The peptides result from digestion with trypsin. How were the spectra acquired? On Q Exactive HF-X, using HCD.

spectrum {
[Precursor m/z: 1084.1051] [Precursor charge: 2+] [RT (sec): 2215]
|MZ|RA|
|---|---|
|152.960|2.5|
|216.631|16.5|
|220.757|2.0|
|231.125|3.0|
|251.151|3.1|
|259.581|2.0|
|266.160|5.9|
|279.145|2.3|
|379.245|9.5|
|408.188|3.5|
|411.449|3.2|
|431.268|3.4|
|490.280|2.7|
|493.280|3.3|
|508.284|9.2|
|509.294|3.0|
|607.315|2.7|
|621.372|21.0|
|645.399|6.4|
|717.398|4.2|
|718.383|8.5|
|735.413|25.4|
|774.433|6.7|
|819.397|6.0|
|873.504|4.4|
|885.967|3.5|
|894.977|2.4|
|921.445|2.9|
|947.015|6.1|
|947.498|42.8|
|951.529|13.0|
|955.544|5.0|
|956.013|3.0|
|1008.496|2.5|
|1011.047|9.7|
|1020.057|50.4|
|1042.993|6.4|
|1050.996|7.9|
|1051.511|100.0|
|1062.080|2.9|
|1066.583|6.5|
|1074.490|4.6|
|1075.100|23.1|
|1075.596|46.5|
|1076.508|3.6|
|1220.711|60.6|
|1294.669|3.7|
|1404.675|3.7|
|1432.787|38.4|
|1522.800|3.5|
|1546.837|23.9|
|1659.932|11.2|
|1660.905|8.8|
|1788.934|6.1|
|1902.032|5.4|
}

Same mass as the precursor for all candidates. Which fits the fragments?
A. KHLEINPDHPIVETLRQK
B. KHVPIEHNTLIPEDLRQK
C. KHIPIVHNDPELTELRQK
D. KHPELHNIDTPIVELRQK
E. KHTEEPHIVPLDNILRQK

A
A count of matched b and y ions gives 23 for A, 7 for B, 11 for C, 7 for D and 7 for E.

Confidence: secure
Identified fragments: y3 431.268, y5 645.399, y6 774.433, y7 873.504, y10 1220.711, y12 1432.787, y13 1546.837, y14 1659.932, y15 1788.934, y15 2+ 894.977, y16 1902.032, y16 2+ 951.529, y17 2+ 1020.057, b2 266.160, b3 379.245, b4 508.284, b5 621.372, b6 735.413, b8 947.498, b11 1294.669, b13 1522.800, b16 2+ 947.015, b17 2+ 1011.047, y15-H2O 2+ 885.967, b4-H2O 490.280, b6-H2O 717.398, b6-NH3 718.383, prec-H2O 2+ 1075.100, prec-NH3 2+ 1075.596, internal HL 251.151